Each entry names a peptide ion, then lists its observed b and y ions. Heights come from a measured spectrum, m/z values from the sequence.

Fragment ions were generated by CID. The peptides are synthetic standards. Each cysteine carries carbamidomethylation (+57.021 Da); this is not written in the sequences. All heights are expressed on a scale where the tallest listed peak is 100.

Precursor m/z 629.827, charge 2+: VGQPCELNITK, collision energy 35
248.160 3 y2
285.156 14 b3
359.211 1 y6++
361.245 2 y3
382.208 1 b4
439.226 1 y7++
475.287 6 y4
487.752 27 y8++
542.239 1 b5
551.782 8 y9++
580.292 3 y10++
588.372 5 y5
671.282 2 b6
717.414 3 y6
784.366 3 b7
877.445 2 y7
898.409 1 b8
974.498 100 y8
1011.493 5 b9
1102.556 1 y9
1112.541 2 b10
1159.578 1 y10

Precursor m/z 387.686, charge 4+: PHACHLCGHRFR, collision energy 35
118.063 1 b2++
160.101 1 y3+++
175.119 2 y1
205.787 1 y4+++
233.597 1 b4++
235.119 14 b2
239.648 3 y3++
278.138 1 y6+++
302.126 6 b5++
306.156 1 b3
308.177 4 y4++
311.799 1 b8+++
315.833 4 y7+++
322.187 1 y2
336.688 4 y5++
357.485 1 b9+++
358.668 6 b6++
361.519 9 y8+++
409.519 3 b10+++
414.863 6 y9+++
416.703 17 y6++
438.542 54 y10+++
438.684 54 b7++
466.187 2 b4
467.195 2 b8++
473.245 30 y7++
478.288 7 y3
484.228 100 y11+++
535.724 1 b9++
541.775 15 y8++
603.246 3 b5
613.775 1 b10++
615.347 1 y4
621.790 8 y9++
657.309 5 y10++
672.369 1 y5
716.330 1 b6
876.360 1 b7
1070.441 1 b9
1082.542 1 y8

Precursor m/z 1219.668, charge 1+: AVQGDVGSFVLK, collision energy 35
356.193 1 b4
359.265 2 y3
471.220 7 b5
506.334 14 y4
570.288 10 b6
593.366 11 y5
627.310 4 b7
650.387 42 y6
714.342 9 b8
749.456 100 y7
861.410 24 b9
864.483 11 y8
921.504 29 y9
960.479 37 b10
1049.563 14 y10
1073.563 21 b11
1148.631 3 y11

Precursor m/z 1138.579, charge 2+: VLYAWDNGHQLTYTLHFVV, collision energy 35
364.223 1 y3
376.223 2 b3
447.260 2 b4
501.282 10 y4
546.808 1 y9++
614.366 3 y5
633.340 3 b5
649.320 1 b11++
715.414 10 y6
748.366 7 b6
764.899 3 y13++
831.899 1 b14++
862.409 6 b7
878.477 12 y7
888.441 2 b15++
915.452 9 y15++
919.431 2 b8
950.971 14 y16++
956.971 100 b16++
979.525 13 y8
1056.490 16 b9
1092.609 12 y9
1184.548 15 b10
1220.667 8 y10
1297.632 27 b11
1357.726 7 y11
1398.680 10 b12
1414.748 8 y12
1528.791 23 y13
1561.743 19 b13
1643.818 12 y14
1662.791 9 b14
1775.875 32 b15
1829.897 7 y15
1900.934 2 y16
1912.934 2 b16

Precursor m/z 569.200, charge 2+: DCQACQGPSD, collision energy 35
221.077 2 y2
276.065 3 b2
318.130 14 y3
375.151 64 y4
404.123 9 b3
475.161 55 b4
503.210 100 y5
635.191 53 b5
663.240 53 y6
734.277 15 y7
763.250 74 b6
820.271 20 b7
862.336 1 y8
917.324 1 b8
1004.356 2 b9
1022.367 1 y9

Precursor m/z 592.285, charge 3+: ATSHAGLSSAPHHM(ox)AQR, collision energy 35
234.614 5 b5++
303.178 1 y2
363.182 2 b8++
374.215 6 y3
397.183 16 b4
398.188 14 y6++
406.698 5 b9++
442.217 2 b10++
446.714 18 y7++
468.220 28 b5
482.233 2 y8++
521.250 14 y4
525.242 13 b6
525.749 13 y9++
559.273 13 b12++
569.265 35 y10++
625.807 16 y11++
627.802 9 b13++
638.326 11 b7
654.317 100 y12++
658.309 25 y5
689.836 65 y13++
701.320 7 b14++
758.365 13 y14++
795.368 8 y6
800.868 5 b16++
801.881 41 y15++
812.390 1 b9
883.427 9 b10
892.421 8 y7
963.458 6 y8
1117.538 1 b12

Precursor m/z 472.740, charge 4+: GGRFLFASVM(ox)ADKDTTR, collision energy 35
136.079 1 b3++
175.119 1 y1
189.111 1 y3++
207.450 1 y5+++
209.614 1 b4++
246.624 1 y4++
266.156 6 b5++
269.472 1 y7+++
271.151 1 b3
276.167 1 y2
310.672 1 y5++
318.483 1 y8+++
339.690 27 b6++
351.506 2 y9+++
368.185 1 y6++
375.208 27 b7++
377.214 2 y3
380.517 11 y10+++
403.704 1 y7++
418.220 6 b4
418.724 6 b8++
466.240 1 b13+++
477.221 4 y8++
492.241 2 y4
504.582 1 b14+++
531.304 16 b5
541.776 1 b10++
570.272 100 y10++
577.295 1 b11++
591.970 1 y15+++
605.790 52 y11++
620.336 1 y5
634.808 1 b12++
678.372 9 b6
679.324 26 y12++
698.856 1 b13++
735.363 1 y6
749.409 4 b7
756.369 1 b14++
806.400 1 y7
809.401 1 y14++
836.441 1 b8
915.962 1 y16++
935.510 1 b9
953.436 1 y8
1052.504 1 y9
1268.609 1 b12

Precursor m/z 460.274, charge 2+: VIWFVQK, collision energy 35
147.113 1 y1
213.160 24 b2
261.158 1 y4++
275.171 1 y2
354.197 4 y5++
374.240 2 y3
399.239 3 b3
410.739 1 y6++
521.308 6 y4
546.307 1 b4
645.376 2 b5
707.388 100 y5
773.434 3 b6
820.472 2 y6

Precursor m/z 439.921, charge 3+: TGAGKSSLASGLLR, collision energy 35
144.605 1 y2++
159.076 19 b2
175.119 6 y1
201.147 2 y3++
208.119 1 b5++
229.658 1 y4++
230.114 6 b3
273.174 36 y5++
287.135 3 b4
288.203 17 y2
308.692 16 y6++
351.693 14 b8++
365.235 2 y7++
387.211 51 b9++
401.287 23 y3
415.230 9 b5
430.727 30 b10++
452.267 1 y9++
458.309 56 y4
459.238 30 b11++
502.262 5 b6
515.780 32 b12++
516.314 11 y10++
544.825 27 y11++
545.341 100 y5
572.322 33 b13++
580.343 40 y12++
589.294 5 b7
608.854 22 y13++
616.378 25 y6
702.378 26 b8
729.462 1 y7
773.415 20 b9
816.494 1 y8
860.447 1 b10
903.526 1 y9
917.469 1 b11
1030.553 1 b12
1031.621 1 y10

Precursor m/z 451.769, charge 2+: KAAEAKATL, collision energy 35
132.102 22 y1
200.139 2 b2
233.150 100 y2
236.132 1 b5++
252.163 1 y5++
271.176 1 b3
300.179 1 b6++
304.187 16 y3
335.698 1 b7++
352.203 1 y7++
386.222 64 b8++
400.219 2 b4
432.282 1 y4
471.256 1 b5
503.319 1 y5
599.351 27 b6
632.361 1 y6
670.388 76 b7
703.398 1 y7
771.436 82 b8
774.436 1 y8

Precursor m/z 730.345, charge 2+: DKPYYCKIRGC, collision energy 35
236.070 1 y2
244.129 1 b2
317.179 1 y5++
334.158 1 b5++
341.182 1 b3
392.171 5 y3
397.194 1 y6++
414.173 1 b6++
478.221 1 b7++
478.726 4 y7++
504.245 1 b4
505.255 5 y4
560.257 4 y8++
608.784 100 y9++
612.813 4 b9++
633.350 6 y5
641.324 2 b10++
667.309 2 b5
672.831 66 y10++
793.381 12 y6
827.339 1 b6
955.434 2 b7
956.444 15 y7
1068.518 2 b8
1119.507 5 y8
1216.560 20 y9
1224.619 1 b9
1281.641 1 b10
1344.655 1 y10

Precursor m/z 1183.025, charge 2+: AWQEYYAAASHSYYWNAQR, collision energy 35
374.215 1 y3
386.182 2 b3
488.258 10 y4
515.225 5 b4
656.297 1 y10++
674.337 28 y5
678.288 7 b5
683.297 1 b12++
691.815 3 y11++
727.334 1 y12++
762.853 3 y13++
837.400 26 y6
841.352 8 b6
844.384 4 y14++
846.360 3 b14++
912.389 10 b7
939.400 5 b15++
983.426 17 b8
990.437 7 y16++
996.421 2 b16++
1000.464 26 y7
1031.940 1 b17++
1054.463 31 b9
1054.466 31 y17++
1087.496 60 y8
1095.969 2 b18++
1141.495 8 b10
1147.506 9 y18++
1224.554 57 y9
1278.554 12 b11
1311.587 100 y10
1365.586 15 b12
1382.624 77 y11
1453.661 67 y12
1524.698 57 y13
1528.649 9 b13
1687.761 32 y14
1691.713 17 b14
1850.824 8 y15
1877.792 11 b15
1979.867 3 y16

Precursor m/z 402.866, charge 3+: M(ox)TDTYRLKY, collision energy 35
182.081 22 y1
212.134 1 y3++
249.090 9 b2
290.184 12 y4++
310.176 5 y2
364.117 5 b3
422.240 77 y6++
423.260 15 y3
449.210 4 b7++
465.165 1 b4
479.753 100 y7++
513.258 74 b8++
530.277 59 y8++
579.361 2 y4
628.228 1 b5
742.425 1 y5
784.329 1 b6
843.472 1 y6
897.413 1 b7
958.499 1 y7

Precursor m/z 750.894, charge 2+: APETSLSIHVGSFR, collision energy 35
298.140 4 b3
322.187 3 y2
399.187 4 b4
408.230 1 y7++
409.219 4 y3
451.746 3 y8++
466.241 47 y4
486.219 4 b5
508.288 3 y9++
518.277 1 b10++
546.788 1 b11++
551.804 5 y10++
565.309 32 y5
590.304 5 b12++
599.304 11 b6
602.328 36 y11++
663.838 2 b13++
666.849 21 y12++
686.336 7 b7
702.368 82 y6
715.375 52 y13++
799.420 6 b8
815.452 40 y7
902.484 100 y8
936.479 20 b9
1015.568 45 y9
1035.547 37 b10
1092.568 7 b11
1102.600 31 y10
1179.600 4 b12
1203.648 23 y11
1326.669 5 b13
1332.691 9 y12